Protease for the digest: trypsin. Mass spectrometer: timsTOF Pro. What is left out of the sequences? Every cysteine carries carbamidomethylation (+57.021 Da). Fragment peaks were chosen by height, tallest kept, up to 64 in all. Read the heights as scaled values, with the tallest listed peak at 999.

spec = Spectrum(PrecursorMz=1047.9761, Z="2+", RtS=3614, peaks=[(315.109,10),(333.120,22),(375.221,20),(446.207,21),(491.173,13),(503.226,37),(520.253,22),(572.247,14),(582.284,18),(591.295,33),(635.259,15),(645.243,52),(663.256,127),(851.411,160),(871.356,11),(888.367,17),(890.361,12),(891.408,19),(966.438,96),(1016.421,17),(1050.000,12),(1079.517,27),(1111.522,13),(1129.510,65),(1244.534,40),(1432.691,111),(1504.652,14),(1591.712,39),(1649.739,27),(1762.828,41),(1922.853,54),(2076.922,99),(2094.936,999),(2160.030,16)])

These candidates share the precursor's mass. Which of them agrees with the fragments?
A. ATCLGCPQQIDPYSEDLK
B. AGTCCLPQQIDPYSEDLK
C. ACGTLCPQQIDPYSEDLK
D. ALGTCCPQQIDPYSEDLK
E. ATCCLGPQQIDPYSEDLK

Option: A; peptide: ATCLGCPQQIDPYSEDLK. b and y ions that find a matching peak: 18 for A, 13 for B, 14 for C, 14 for D and 16 for E.

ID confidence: 99%
Peak annotations:
b3-H2O: 315.109
b3: 333.120
y3: 375.221
b4: 446.207
int. CLGC: 491.173
b5: 503.226
int. PQQID: 582.284
y5: 591.295
a6: 635.259
b6-H2O: 645.243
b6: 663.256
y7: 851.411
b8: 888.367
y8: 966.438
b9: 1016.421
y9: 1079.517
b10: 1129.510
b11: 1244.534
y12: 1432.691
b13: 1504.652
y14: 1649.739
y15: 1762.828
y16: 1922.853
precursor: 2094.936